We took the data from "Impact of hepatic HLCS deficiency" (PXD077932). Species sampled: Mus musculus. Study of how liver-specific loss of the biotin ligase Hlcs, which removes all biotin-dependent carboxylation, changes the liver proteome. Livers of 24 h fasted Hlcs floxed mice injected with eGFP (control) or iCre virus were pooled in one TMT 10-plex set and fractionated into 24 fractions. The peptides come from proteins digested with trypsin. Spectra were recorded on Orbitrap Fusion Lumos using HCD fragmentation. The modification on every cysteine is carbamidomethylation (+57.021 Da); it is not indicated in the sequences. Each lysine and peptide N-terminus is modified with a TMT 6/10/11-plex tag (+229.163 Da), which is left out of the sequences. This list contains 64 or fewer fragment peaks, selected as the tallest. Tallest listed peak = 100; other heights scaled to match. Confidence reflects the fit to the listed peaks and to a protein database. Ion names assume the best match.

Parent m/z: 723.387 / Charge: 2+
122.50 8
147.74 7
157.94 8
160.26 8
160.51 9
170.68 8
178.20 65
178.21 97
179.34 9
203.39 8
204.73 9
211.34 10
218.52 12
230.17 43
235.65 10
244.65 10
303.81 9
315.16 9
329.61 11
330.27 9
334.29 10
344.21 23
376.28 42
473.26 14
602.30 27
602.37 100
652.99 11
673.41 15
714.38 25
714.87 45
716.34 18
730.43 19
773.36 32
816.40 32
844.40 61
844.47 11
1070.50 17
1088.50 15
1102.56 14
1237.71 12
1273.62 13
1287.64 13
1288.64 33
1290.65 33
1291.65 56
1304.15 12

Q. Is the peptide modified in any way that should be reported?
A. No, none.

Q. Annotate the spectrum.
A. 376.28 (y1 +K) | 602.37 (y3 +PE) | 673.41 (y4 +A) | 730.43 (y5 +G) | 844.47 (y6 +N) | 1102.56 (y8 +EE) | 344.21 (b1 +N) | 473.26 (b2 +E) | 602.30 (b3 +E) | 716.34 (b4 +N) | 773.36 (b5 +G) | 844.40 (b6 +A) | 1070.50 (b8 +PE) | 816.40 (a6) | 714.38 (precursor-H2O²⁺) | 714.87 (precursor-NH3²⁺) | 230.17 (tag ion)

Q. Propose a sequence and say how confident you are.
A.
1. NEENGAPEK [0.99]

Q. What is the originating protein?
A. La-related protein 4 (Larp4, Q8BWW4), residues 646 to 654.

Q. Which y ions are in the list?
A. y1, y3, y4, y5, y6 and y8.

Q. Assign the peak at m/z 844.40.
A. m/z 844.40 is labelled b6, which refers to the first 6 residues (NEENGA), charge 1+.

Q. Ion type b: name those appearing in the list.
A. b1, b2, b3, b4, b5, b6 and b8.